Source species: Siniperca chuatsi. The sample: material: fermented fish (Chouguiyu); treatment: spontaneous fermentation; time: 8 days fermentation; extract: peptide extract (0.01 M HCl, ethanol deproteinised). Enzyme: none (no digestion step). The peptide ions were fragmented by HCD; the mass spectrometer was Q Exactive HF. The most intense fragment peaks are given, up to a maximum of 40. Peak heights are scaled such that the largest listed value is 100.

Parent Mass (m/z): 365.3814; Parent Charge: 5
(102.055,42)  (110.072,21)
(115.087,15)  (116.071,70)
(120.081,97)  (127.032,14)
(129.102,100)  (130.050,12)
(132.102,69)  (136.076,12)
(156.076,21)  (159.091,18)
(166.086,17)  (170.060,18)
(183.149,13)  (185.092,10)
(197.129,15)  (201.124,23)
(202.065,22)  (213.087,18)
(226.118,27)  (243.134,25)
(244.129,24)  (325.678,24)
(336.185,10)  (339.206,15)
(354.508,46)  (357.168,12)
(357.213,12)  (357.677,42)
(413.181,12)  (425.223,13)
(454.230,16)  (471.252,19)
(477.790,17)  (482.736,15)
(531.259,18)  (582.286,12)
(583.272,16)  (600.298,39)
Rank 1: KVEEEFPDLSKHNNH
How sure: probable
Mods: none
Molecular formula: C79H119N23O27
Monoisotopic mass: 1821.8646 Da
Error: +3.3 ppm
Matched intensity: 29%
Protein match: creatine kinase (C7ASM1)
Protein positions: 15-29
Residues the ladder does not order: K1-E3, E4-F6, L9-N14
Identified fragments: {"102.055": "imm(E)", "110.072": "imm(H)", "120.081": "imm(F)", "156.076": "y1", "339.206": "b3-18", "354.508": "y9^3+", "357.213": "b3", "425.223": "y7^2+", "482.736": "y8^2+", "531.259": "y9^2+"}